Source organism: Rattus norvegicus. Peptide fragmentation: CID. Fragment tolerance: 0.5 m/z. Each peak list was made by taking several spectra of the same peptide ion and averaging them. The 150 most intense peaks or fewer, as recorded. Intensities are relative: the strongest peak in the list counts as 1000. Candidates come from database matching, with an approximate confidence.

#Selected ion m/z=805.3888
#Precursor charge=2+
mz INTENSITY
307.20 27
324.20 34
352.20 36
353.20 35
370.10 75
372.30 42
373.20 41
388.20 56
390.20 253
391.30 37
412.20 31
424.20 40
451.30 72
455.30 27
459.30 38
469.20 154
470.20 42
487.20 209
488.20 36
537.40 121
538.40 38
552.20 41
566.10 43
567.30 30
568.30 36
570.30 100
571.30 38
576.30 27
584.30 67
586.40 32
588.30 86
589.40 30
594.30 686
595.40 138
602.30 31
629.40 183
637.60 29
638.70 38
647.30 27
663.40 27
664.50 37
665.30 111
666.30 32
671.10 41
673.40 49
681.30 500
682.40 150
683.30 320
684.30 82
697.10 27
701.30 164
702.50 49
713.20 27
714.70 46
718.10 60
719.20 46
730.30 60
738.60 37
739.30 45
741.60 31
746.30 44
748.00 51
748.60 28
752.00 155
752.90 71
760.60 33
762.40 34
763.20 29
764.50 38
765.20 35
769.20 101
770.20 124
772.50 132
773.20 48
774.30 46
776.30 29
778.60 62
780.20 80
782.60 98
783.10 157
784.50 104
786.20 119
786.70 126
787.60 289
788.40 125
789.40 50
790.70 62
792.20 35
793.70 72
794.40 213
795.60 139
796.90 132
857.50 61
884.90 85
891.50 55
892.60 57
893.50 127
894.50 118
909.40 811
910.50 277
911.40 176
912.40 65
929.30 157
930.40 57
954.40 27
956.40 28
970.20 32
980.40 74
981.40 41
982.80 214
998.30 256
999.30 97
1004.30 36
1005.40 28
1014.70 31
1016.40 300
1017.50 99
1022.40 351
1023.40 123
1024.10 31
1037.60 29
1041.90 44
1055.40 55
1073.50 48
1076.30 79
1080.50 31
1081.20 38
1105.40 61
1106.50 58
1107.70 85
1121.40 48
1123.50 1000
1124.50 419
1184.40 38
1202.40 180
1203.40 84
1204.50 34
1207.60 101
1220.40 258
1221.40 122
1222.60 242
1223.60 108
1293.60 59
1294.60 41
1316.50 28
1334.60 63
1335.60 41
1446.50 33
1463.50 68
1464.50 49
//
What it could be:
- DGGSAVTIDLSGFNEK 0.99
Mods: none
Formula: C68H108N18O27
Calculated mass: 1608.7631 Da
Share of listed intensity explained: 51%
Bonds covered: 11 of 15
Annotation: 1123.50 (y10), 909.40 (y8), 594.30 (y5), 681.30 (y6), 1124.50 (y10 M+1), 1022.40 (y9), 683.30 (b8-18), 1016.40 (b11), 910.50 (y8 M+1), 390.20 (y3), 1222.60 (y11), 794.40 (y7), 487.20 (b6), 701.30 (b8), 929.30 (b10), 469.20 (b6-18), 682.40 (y6 M+1), 795.60 (y7 M+1), 595.40 (y5 M+1), 1023.40 (y9 M+1), 1223.60 (y11 M+1), 570.30 (b7-18), 1017.50 (b11 M+1), 588.30 (b7), 684.30 (b8-18 M+1), 370.10 (b5-18), 1334.60 (b14), 1293.60 (y12), 930.40 (b10 M+1), 388.20 (b5), 1055.40 (b12-18), 1073.50 (b12), 470.20 (b6-18 M+1), 1335.60 (b14 M+1), 1294.60 (y12 M+1), 571.30 (b7-18 M+1), 391.30 (y3 M+1), 488.20 (b6 M+1), 589.40 (b7 M+1), 1316.50 (b14-18)